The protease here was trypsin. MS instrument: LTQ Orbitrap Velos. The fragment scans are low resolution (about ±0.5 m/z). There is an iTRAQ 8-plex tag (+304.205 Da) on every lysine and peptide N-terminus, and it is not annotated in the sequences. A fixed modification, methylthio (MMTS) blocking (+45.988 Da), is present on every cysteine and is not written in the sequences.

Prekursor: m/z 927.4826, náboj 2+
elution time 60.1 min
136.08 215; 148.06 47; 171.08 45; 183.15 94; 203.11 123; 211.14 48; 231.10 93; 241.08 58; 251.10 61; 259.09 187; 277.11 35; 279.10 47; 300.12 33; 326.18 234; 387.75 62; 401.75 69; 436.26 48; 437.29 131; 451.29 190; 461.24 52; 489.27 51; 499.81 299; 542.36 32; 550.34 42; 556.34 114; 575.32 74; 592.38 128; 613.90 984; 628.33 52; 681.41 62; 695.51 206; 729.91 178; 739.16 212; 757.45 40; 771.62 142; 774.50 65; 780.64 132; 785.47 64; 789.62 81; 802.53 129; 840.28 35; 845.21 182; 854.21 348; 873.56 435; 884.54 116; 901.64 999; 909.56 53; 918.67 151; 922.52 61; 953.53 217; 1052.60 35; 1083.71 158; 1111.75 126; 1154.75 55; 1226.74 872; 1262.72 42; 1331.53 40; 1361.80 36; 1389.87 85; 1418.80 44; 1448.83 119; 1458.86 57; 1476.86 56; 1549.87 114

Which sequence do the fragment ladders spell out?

Precursor m/z 927.4826, charge 2+, neutral mass 1852.951 Da.

Stepping through the y ions from the C-terminus, beginning from water plus a proton (19.018):
y1 148.06: +129.04 = E
y2 277.11: +129.05 = E
y? 628.33: +351.22 = residues left unassigned
y? 953.53: +325.20 = residues left unassigned
y? 1052.60: +99.07 = V
y? 1262.72: +210.12 = a gap that could be L/I + P
y? 1418.80: +156.08 = R
Intact peptide (MH+) less the final y ion: 435.16 = M with the terminal +304.21

The b series goes from the N-terminus, and its starting value is a proton (1.007):
b1 436.26: +435.25 = M with the terminal +304.21
b2 592.38: +156.12 = R
b4 802.53: +210.15 = a gap that could be L/I + P
b5 901.64: +99.11 = V
b7 1111.75: +210.11 = a gap that could be L/I + P
b8 1226.74: +114.99 = D
b9 1389.87: +163.13 = Y
b10 1476.86: +86.99 = S
Beyond the last b ion, up to the whole peptide (MH+, less water): 359.09 = residues left unassigned

Between the cleavages of b 1476.86 and y 277.11, by the precursor mass: 101.00 = T

That gives MR[210.15 Da]V[210.11 Da]DYSTEE; these steps do not settle the rest.

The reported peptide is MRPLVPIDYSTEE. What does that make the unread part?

210.15: PL, 210.137 by calculation
210.11: PI, 210.137 by calculation
The whole peptide comes to 1852.955 Da, against 1852.951 measured.

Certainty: very high
Explained peaks: 136.08 = Imm-Y, 148.06 = y1+, 259.09 = y2-H2O+, 277.11 = y2+, 436.26 = b1+, 499.81 = b6++, 556.34 = b7++, 575.32 = b2-NH3+, 592.38 = b2+, 613.90 = b8++, 628.33 = y5+, 695.51 = b9++, 739.16 = b10++, 774.50 = a4+, 780.64 = b11-H2O++, 785.47 = b4-NH3+, 789.62 = b11++, 802.53 = b4+, 854.21 = b12++, 873.56 = a5+, 884.54 = b5-NH3+, 901.64 = b5+, 918.67 = precursor-H2O++, 953.53 = y8+, 1052.60 = y9+, 1083.71 = a7+, 1111.75 = b7+, 1226.74 = b8+, 1262.72 = y11+, 1361.80 = a9+, 1389.87 = b9+, 1418.80 = y12+, 1448.83 = a10+, 1458.86 = b10-H2O+, 1476.86 = b10+, 1549.87 = a11+